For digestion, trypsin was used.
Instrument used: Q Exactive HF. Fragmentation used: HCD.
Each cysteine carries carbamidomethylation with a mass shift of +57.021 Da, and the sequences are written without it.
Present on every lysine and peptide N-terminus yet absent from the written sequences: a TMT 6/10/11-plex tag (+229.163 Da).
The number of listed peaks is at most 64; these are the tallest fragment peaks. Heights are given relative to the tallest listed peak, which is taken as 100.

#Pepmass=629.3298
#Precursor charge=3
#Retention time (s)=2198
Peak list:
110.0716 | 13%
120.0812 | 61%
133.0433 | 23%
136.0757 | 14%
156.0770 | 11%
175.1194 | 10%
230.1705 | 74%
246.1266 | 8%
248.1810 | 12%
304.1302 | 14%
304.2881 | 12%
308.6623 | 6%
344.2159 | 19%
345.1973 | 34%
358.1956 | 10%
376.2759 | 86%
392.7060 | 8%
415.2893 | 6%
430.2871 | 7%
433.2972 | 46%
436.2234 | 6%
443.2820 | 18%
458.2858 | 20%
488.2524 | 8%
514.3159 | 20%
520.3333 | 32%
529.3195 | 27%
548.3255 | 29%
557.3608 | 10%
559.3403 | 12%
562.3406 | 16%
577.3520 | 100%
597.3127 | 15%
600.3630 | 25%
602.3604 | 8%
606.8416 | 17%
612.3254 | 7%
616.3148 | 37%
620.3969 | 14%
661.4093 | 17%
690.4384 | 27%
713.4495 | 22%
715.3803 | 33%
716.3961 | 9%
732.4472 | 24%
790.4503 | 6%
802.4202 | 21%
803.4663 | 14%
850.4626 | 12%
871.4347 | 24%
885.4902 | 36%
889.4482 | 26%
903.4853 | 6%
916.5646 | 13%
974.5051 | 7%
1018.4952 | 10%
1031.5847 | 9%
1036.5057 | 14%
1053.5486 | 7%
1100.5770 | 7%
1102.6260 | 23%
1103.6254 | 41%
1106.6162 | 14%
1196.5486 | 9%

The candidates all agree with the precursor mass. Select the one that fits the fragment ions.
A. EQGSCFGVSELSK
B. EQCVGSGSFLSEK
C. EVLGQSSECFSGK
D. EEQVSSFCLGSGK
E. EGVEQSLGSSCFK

The answer is EEQVSSFCLGSGK, option D.

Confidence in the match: 0.99
Fragment annotation:
577.3520 → y4
376.2759 → y1
230.1705 → intact tag
120.0812 → imm(F)
433.2972 → y2
616.3148 → b3
715.3803 → b4
520.3333 → y3
690.4384 → y5
889.4482 → b6
871.4347 → b6-H2O
133.0433 → imm(C(cam))
802.4202 → b5
1036.5057 → b7
559.3403 → y4-H2O
850.4626 → y6
1018.4952 → b7-H2O
1196.5486 → b8
488.2524 → b2
415.2893 → y2-H2O